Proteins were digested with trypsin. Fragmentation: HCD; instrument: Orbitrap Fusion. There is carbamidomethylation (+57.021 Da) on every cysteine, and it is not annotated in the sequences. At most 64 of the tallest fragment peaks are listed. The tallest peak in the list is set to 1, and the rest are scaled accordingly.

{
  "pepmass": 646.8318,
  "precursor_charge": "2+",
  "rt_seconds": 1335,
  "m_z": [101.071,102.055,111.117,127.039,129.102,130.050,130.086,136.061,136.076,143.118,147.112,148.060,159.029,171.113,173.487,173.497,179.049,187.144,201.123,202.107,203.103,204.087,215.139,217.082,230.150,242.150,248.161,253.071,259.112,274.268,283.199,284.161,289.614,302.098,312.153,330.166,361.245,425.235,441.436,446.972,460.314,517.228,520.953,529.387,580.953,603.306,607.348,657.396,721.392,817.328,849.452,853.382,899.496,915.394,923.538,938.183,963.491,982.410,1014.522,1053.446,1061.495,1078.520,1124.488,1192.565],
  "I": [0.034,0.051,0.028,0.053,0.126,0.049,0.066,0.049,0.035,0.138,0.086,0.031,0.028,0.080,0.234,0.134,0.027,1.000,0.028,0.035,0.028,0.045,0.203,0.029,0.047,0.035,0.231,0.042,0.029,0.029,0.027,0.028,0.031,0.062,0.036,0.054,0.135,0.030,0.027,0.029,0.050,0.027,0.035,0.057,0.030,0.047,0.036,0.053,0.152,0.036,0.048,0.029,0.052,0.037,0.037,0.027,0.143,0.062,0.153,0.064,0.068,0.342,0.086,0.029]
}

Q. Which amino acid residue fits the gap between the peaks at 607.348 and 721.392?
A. The residue matching the gap of 114.044 is asparagine (N), residue mass 114.043.

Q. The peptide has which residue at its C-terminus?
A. That is lysine (K).

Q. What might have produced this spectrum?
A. TLDNQNM(ox)VITK
Confidence: firm
Lower-ranked matches: n/a

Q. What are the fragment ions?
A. {"Q immonium": 101.07, "y1-H2O": 129.10, "y1-NH3": 130.09, "y1": 147.11, "a2": 187.14, "b2": 215.14, "y2-H2O": 230.15, "y2": 248.16, "b3-H2O": 312.15, "b3": 330.17, "y3": 361.25, "y4": 460.31, "y5": 607.35, "y6-CH4SO": 657.40, "y6": 721.39, "y7": 849.45, "y8-CH4SO": 899.50, "b8-NH3": 915.39, "y8": 963.49, "y9-CH4SO": 1014.52, "y9-NH3": 1061.50, "y9": 1078.52}

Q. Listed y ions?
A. y1, y2, y3, y4, y5, y6, y7, y8 and y9.

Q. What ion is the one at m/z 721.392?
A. The peak at m/z 721.392 is assigned to y6, which represents the last 6 residues (NMVITK), charge 1+.

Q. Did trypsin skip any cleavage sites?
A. Missed sites: 0.